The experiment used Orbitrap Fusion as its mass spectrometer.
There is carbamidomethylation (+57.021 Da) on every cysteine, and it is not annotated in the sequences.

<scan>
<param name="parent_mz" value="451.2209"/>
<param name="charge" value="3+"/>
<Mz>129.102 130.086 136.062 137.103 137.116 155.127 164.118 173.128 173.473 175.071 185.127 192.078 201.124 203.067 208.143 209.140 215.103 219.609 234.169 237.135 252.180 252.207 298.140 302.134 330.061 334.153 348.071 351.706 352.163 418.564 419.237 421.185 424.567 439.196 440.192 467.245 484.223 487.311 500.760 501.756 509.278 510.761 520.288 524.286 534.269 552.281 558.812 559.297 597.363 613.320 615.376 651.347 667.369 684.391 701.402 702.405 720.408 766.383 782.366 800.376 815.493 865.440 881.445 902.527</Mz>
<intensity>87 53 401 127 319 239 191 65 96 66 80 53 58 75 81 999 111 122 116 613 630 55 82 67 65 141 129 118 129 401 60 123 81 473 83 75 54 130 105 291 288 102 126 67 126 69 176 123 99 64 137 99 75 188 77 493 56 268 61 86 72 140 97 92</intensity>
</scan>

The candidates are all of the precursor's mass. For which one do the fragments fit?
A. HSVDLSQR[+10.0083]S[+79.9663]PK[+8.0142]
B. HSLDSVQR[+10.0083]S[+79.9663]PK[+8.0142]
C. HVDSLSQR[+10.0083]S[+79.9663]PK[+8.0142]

C
Matched b and y ions: 6 for A, 3 for B and 9 for C.

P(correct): 99%
Fragment ions:
ion	m/z
y1-H2O	137.116
y1	155.127
int. SL-CO	173.128
int. DS-CO	175.071
int. SL	201.124
int. DS	203.067
a2	209.140
int. VD	215.103
y2-H2O	234.169
b2	237.135
y2	252.180
int. VDS	302.134
b3-H2O	334.153
y6-H3PO4 2+	351.706
b3	352.163
p-H3PO4 3+	418.564
b4-H2O	421.185
b4	439.196
b4 isotope	440.192
b8 2+	467.245
y4-H3PO4	487.311
y8 2+	500.760
b9-H3PO4 2+	501.756
y9-H3PO4 2+	509.278
a5	524.286
b5-H2O	534.269
b5	552.281
y10-H3PO4 2+	558.812
y5-H3PO4	615.376
y6-H3PO4	702.405
y6-H2O	782.366
y6	800.376
y7-H3PO4	815.493
y8-H3PO4	902.527